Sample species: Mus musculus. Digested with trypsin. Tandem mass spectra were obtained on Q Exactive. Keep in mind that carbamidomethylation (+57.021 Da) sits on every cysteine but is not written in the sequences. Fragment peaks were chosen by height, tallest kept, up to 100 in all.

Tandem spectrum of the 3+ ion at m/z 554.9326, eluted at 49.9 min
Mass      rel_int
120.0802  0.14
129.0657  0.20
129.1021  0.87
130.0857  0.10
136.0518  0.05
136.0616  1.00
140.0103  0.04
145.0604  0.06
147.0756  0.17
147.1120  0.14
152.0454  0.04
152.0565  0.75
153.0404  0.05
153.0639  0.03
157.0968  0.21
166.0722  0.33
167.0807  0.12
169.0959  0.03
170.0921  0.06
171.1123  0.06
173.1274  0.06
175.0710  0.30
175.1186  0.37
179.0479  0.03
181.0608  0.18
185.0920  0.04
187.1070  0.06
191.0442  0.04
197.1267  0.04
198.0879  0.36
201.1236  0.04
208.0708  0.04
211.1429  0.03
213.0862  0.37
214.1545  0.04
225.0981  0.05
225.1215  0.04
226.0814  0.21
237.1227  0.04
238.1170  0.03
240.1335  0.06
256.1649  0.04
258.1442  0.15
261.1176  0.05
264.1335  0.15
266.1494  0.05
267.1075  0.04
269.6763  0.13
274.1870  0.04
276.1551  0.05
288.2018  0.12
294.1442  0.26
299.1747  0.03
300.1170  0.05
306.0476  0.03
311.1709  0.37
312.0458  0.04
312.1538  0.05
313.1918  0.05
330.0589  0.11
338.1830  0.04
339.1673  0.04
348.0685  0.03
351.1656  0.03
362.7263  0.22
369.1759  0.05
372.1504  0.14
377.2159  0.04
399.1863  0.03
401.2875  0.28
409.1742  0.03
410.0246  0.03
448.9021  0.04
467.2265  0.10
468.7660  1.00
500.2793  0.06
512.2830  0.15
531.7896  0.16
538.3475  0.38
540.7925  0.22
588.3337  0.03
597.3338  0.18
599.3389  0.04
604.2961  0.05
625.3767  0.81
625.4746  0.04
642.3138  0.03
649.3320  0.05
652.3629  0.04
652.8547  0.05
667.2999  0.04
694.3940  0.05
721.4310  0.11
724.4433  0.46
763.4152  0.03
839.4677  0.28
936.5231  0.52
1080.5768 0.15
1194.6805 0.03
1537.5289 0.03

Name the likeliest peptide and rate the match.
SSS[+79.9663]QLGSPDVSHLIR
Certainty: 90%
Could also be: S[+79.9663]SSQLGSPDVSHLIR - 5%

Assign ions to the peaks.
145.0604 -> int GS, 147.0756 -> a2, 157.0968 -> int SP-CO, 167.0807 -> int SP-H2O, 169.0959 -> int VS-H2O, 171.1123 -> int LG, 175.0710 -> b2, 175.1186 -> y1, 185.0920 -> int SP, 187.1070 -> int VS, 213.0862 -> int PD, 225.0981 -> int SH, 240.1335 -> int LGS-H2O, 258.1442 -> int LGS, 269.6763 -> y4(2+), 288.2018 -> y2, 300.1170 -> int SPD, 312.1538 -> int PDV, 313.1918 -> y5(2+), 338.1830 -> int SHL, 362.7263 -> y6(2+), 372.1504 -> b4-H3PO4, 399.1863 -> int SPDV, 401.2875 -> y3, 468.7660 -> y8(2+), 512.2830 -> y9(2+), 531.7896 -> y10-H2O(2+), 538.3475 -> y4, 540.7925 -> y10(2+), 588.3337 -> y11-H2O(2+), 597.3338 -> y11(2+), 625.3767 -> y5, 649.3320 -> int PDVSHL, 652.3629 -> y12-H2O(2+), 652.8547 -> y12-NH3(2+), 724.4433 -> y6, 839.4677 -> y7, 936.5231 -> y8, 1080.5768 -> y10

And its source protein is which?
Protein TANC2 (Tanc2, A2A690), residues 1742 to 1756.